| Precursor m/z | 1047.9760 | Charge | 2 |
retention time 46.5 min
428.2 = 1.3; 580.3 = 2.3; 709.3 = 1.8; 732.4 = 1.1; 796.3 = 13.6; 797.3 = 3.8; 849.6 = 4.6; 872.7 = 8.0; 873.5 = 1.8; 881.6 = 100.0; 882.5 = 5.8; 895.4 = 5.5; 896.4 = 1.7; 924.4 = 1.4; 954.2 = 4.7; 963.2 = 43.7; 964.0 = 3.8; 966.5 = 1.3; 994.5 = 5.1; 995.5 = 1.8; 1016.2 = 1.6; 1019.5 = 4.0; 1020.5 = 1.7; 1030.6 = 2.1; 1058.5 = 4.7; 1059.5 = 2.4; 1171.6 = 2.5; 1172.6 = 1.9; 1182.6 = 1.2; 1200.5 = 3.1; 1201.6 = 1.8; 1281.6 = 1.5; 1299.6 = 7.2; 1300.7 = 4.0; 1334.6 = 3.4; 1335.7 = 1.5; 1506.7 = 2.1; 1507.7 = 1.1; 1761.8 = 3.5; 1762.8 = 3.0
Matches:
#1 AVYPGTGDYIYVSEGNM[+15.9949]SR	99%
Mods: oxidation on M17 | Error: +0.5 ppm | Precursor neutral mass: 2093.937 Da | Order taken from the database: A1-V2, P4-T6, G7-D8, G15-R19
Labelled peaks:
| m/z | ion |
|---|---|
| 881.6 | y_16++ |
| 963.2 | y_17++ |
| 796.3 | y_7 |
| 872.7 | y_16-H2O++ |
| 1299.6 | b_12 |
| 895.4 | y_8 |
| 1058.5 | y_9 |
| 1300.7 | b_12 isotope |
| 1019.5 | b_10-H2O |
| 797.3 | y_7 isotope |
| 1761.8 | y_16 |
| 1334.6 | y_11 |
| 1200.5 | b_11 |
| 1762.8 | y_16 isotope |
| 1171.6 | y_10 |
| 1059.5 | y_9 isotope |
| 580.3 | y_5 |
| 1506.7 | y_13 |
| 709.3 | y_6 |
| 1201.6 | b_11 isotope |
| 1020.5 | b_10-H2O isotope |
| 1281.6 | b_12-H2O |
| 1335.7 | y_11 isotope |
| 924.4 | b_9 |
| 1182.6 | b_11-H2O |
| 1507.7 | y_13 isotope |

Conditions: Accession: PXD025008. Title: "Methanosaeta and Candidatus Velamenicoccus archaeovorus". Experimental condition: run type: fraction series; organism: Methanosaeta and Candidatus Velamenicoccus archaeovorus (enrichment culture); material: cells; medium: methanogenic medium with limonene as carbon source; extract: 10 000 S pellet (10kS cells); fraction: gel slice 01. The protease used was trypsin. Fragmentation by CID; spectra measured on LTQ Orbitrap Velos. Expect fragment mass errors of up to 0.5 m/z.